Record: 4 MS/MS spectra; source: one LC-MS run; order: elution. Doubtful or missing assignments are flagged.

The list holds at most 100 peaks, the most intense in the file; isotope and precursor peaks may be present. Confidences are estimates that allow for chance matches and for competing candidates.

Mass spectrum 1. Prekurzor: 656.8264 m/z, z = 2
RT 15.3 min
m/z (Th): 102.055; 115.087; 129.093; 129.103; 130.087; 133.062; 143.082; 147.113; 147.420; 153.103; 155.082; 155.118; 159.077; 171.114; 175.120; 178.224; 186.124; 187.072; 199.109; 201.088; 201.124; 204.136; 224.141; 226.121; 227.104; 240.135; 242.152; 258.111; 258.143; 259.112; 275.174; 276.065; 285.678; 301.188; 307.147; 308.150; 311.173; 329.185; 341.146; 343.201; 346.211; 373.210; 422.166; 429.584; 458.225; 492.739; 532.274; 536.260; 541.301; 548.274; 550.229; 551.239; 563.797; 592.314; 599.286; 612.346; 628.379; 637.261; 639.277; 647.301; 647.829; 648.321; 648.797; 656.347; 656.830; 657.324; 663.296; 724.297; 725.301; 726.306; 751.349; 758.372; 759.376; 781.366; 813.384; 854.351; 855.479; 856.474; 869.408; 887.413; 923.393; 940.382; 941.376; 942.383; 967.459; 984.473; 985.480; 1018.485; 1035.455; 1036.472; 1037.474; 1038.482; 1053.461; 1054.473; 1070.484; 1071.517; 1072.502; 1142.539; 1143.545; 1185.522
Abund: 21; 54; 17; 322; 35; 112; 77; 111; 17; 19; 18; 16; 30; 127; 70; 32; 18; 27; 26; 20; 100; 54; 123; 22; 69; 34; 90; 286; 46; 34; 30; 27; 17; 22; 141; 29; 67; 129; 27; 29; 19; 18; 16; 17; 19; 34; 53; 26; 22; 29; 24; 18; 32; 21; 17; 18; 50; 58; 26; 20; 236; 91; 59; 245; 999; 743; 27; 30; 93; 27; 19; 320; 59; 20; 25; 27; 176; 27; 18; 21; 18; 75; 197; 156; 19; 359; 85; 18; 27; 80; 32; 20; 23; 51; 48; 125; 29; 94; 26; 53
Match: [Acetyl]-KASPEPEGEAAGK, probability 90%
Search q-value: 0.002
Residues the ladder does not order: P6-E7, G8-E9
What each peak is:
102.055 → imm(E)
115.087 → int. AA-CO
129.103 → y1-H2O
130.087 → y1-NH3
143.082 → int. AA
147.113 → y1
159.077 → int. AS
171.114 → b1
186.124 → y2-H2O
187.072 → int. EG
199.109 → int. PE-CO
201.088 → int. EA
204.136 → y2
224.141 → b2-H2O
227.104 → int. PE
242.152 → b2
258.111 → int. GEA
258.143 → y3-NH3
259.112 → int. GEA isotope
275.174 → y3
301.188 → a3
311.173 → b3-H2O
329.185 → b3
346.211 → y4
458.225 → y5-NH3
492.739 → y10^2
532.274 → y6
536.260 → y11^2
639.277 → int. PEPEGE
647.829 → precursor-H2O^2
648.321 → precursor-NH3^2
656.830 → precursor^2
657.324 → precursor^2 isotope
758.372 → y8
759.376 → y8 isotope
869.408 → y9-H2O
887.413 → y9
984.473 → y10
985.480 → y10 isotope
1054.473 → y11-NH3
1071.517 → y11
1072.502 → y11 isotope
1142.539 → y12
1143.545 → y12 isotope

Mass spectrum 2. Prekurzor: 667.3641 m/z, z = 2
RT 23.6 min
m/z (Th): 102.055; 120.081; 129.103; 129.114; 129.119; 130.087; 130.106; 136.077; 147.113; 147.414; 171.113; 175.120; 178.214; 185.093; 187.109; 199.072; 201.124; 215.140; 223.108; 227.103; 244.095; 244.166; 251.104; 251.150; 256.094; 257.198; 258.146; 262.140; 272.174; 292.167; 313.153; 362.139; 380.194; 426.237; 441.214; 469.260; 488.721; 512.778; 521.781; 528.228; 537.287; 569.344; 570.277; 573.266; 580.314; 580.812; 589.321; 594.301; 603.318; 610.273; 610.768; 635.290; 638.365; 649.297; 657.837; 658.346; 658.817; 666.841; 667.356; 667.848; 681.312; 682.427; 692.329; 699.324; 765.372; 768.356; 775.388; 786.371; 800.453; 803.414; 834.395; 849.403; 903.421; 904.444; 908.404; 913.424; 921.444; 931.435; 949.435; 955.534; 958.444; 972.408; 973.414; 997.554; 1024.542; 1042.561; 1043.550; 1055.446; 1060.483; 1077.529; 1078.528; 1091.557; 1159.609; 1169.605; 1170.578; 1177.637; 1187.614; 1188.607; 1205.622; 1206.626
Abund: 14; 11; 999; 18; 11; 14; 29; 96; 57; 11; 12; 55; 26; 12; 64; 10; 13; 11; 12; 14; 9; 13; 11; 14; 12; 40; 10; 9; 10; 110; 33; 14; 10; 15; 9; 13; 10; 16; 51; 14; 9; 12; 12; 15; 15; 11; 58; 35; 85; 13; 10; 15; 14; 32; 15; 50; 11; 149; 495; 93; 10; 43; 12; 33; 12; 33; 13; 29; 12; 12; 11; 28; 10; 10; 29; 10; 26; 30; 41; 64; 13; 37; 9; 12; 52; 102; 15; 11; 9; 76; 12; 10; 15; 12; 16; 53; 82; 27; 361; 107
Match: no reliable match

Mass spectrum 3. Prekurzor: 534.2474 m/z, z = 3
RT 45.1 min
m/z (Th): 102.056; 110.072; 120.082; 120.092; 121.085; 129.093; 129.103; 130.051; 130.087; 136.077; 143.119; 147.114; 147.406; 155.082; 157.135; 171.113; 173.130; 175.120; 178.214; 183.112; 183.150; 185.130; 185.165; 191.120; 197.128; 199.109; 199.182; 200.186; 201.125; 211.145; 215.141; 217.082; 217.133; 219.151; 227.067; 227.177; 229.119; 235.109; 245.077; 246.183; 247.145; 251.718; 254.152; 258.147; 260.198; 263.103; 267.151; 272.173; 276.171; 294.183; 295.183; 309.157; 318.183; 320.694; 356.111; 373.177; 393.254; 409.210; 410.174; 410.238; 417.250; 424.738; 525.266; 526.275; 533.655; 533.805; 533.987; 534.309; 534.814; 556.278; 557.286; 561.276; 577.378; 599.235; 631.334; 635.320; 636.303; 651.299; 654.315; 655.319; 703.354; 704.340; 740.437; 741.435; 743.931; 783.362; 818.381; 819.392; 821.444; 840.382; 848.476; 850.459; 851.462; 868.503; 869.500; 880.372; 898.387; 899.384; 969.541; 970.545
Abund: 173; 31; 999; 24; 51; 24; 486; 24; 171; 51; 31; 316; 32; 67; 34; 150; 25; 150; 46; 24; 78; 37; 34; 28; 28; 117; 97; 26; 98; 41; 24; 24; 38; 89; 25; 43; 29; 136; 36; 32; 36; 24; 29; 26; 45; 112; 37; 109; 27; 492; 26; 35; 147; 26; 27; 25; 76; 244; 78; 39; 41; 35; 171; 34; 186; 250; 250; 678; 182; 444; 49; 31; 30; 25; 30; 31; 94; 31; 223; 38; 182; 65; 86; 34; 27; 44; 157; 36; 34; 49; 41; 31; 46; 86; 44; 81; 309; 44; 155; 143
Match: EGLKD[Dehydrated]EEDFFDFK, probability 50% / EGLKDE[Dehydrated]EDFFDFK, probability 35% / other, probability 15%
Positional isomers that this scan does not fully resolve.
What each peak is (top candidate):
102.056 → a1
120.082 → imm(F)
121.085 → imm(F) isotope
129.103 → y1-H2O
130.087 → y1-NH3
143.119 → int. GL-CO
147.114 → y1
171.113 → int. GL
217.082 → int. ED-CO
227.067 → int. D[Dehydrated]E
235.109 → int. DF-CO
245.077 → int. ED
263.103 → int. DF
276.171 → y2-H2O
294.183 → y2
295.183 → y2 isotope
356.111 → int. D[Dehydrated]EE
409.210 → y3
410.174 → int. DFF
410.238 → b4-H2O
525.266 → b5
526.275 → b5 isotope
556.278 → y4
557.286 → y4 isotope
636.303 → b6-H2O
651.299 → y10^2
654.315 → b6
655.319 → b6 isotope
703.354 → y5
783.362 → b7
818.381 → y6
819.392 → y6 isotope
880.372 → b8-H2O
898.387 → b8
899.384 → b8 isotope

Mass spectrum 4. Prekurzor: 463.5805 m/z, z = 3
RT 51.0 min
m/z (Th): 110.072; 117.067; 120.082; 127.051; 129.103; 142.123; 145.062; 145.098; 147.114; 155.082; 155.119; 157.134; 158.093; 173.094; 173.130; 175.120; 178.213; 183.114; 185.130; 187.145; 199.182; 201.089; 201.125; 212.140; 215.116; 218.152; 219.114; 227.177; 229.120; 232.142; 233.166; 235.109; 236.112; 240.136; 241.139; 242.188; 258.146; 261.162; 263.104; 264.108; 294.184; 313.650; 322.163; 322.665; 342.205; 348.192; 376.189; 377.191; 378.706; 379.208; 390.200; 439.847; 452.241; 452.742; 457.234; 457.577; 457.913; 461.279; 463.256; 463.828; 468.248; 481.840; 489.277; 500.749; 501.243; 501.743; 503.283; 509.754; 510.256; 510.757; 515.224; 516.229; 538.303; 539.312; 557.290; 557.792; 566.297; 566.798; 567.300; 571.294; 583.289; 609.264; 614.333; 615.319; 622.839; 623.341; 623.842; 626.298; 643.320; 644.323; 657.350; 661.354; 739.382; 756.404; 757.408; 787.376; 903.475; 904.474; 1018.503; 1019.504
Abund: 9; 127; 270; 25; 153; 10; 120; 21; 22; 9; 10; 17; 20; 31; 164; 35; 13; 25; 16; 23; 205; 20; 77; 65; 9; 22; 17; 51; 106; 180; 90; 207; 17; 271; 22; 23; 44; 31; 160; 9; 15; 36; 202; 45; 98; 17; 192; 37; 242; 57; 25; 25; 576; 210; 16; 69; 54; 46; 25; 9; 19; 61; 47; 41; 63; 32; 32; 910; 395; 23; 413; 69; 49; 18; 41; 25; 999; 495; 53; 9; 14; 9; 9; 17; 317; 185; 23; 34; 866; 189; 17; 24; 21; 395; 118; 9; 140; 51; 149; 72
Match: GSLLDFLKD[Dehydrated]GEGR, probability 60% / GSLLDFLKDGE[Dehydrated]GR, probability 30%
Positional isomers that this scan does not fully resolve.
What each peak is (top candidate):
117.067 → a2
120.082 → imm(F)
127.051 → b2-H2O
145.062 → b2
158.093 → y1-NH3
173.130 → int. SL-CO
175.120 → y1
183.114 → int. SL-H2O
199.182 → int. LL-CO
201.125 → int. SL
215.116 → y2-NH3
227.177 → int. LL
229.120 → int. LD
232.142 → y2
233.166 → int. FL-CO
235.109 → int. DF-CO
236.112 → int. DF-CO isotope
240.136 → b3-H2O
241.139 → b3-H2O isotope
242.188 → int. LK
258.146 → b3
261.162 → int. FL
263.104 → int. DF
264.108 → int. DF isotope
313.650 → y6-NH3^2
322.163 → y6^2
322.665 → y6^2 isotope
342.205 → int. LLD
376.189 → int. LDF
377.191 → int. LDF isotope
378.706 → y7^2
379.208 → y7^2 isotope
452.241 → y8^2
452.742 → y8^2 isotope
457.577 → precursor-H2O^3
457.913 → precursor-H2O^3 isotope
468.248 → b5-H2O
489.277 → int. LLDF
500.749 → y9-H2O^2
501.243 → y9-NH3^2
501.743 → y9-NH3^2 isotope
509.754 → y9^2
510.256 → y9^2 isotope
510.757 → y9^2 2nd isotope
515.224 → y5
516.229 → y5 isotope
557.290 → y10-H2O^2
557.792 → y10-H2O^2 isotope
566.297 → y10^2
566.798 → y10^2 isotope
567.300 → y10^2 2nd isotope
615.319 → b6-H2O
622.839 → y11^2
623.341 → y11^2 isotope
623.842 → y11^2 2nd isotope
626.298 → y6-NH3
643.320 → y6
644.323 → y6 isotope
657.350 → y12-H2O^2
739.382 → y7-NH3
756.404 → y7
757.408 → y7 isotope
903.475 → y8
904.474 → y8 isotope
1018.503 → y9
1019.504 → y9 isotope

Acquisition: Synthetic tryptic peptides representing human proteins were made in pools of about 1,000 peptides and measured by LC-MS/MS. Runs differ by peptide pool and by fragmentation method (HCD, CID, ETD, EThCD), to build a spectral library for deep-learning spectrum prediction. Sample conditions: run type: standard; material: synthetic tryptic peptide pool. For these measurements the instrument was Orbitrap Fusion ETD and fragmentation was done by HCD. No biological sample was used; the peptides were synthesised.